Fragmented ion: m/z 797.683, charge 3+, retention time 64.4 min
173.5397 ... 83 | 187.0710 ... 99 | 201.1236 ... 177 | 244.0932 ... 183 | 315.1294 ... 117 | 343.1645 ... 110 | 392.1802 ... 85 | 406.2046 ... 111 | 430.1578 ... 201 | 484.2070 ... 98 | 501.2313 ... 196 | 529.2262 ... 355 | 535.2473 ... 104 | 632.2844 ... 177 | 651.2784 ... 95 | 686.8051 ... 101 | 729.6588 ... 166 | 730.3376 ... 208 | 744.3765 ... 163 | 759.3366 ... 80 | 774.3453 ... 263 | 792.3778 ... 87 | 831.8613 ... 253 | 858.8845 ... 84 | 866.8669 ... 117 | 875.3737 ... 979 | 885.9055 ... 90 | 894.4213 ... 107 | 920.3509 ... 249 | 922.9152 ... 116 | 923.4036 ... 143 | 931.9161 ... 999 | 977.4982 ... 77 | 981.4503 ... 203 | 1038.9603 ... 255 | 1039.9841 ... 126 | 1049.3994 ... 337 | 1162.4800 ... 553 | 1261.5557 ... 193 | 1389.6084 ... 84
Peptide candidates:
* GEQDVISDGTQVLEC(cm)SHEGSSR: 99%
Molecular formula: C94H151N29O42S
Intensity explained: 79%
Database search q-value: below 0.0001
Observed mass: 2390.027 Da
Identified fragments: 931.9161 [y17^2], 875.3737 [y16^2], 1162.4800 [y10], 529.2262 [b5], 1049.3994 [y9], 774.3453 [y14^2], 1038.9603 [y19^2], 831.8613 [y15^2], 920.3509 [y8], 981.4503 [y18^2], 430.1578 [b4], 501.2313 [a5], 1261.5557 [y11], 244.0932 [QD internal], 201.1236 [IS internal], 923.4036 [y17-17^2], 866.8669 [y16-17^2], 315.1294 [b3], 922.9152 [y17-18^2], 406.2046 [y4], 343.1645 [QDV internal], 535.2473 [y5], 187.0710 [b2], 1389.6084 [y12], 759.3366 [y7]

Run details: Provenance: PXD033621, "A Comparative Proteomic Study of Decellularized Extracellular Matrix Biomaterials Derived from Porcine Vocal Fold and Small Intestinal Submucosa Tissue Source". Source organism: Sus scrofa. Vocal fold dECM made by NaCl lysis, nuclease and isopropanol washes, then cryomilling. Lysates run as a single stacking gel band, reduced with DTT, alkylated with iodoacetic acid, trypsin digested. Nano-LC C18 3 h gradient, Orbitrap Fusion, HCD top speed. Conditions of this sample: material: vocal fold; treatment: native (not decellularized). Digestion was done with trypsin. The mass spectrometer was Orbitrap Fusion.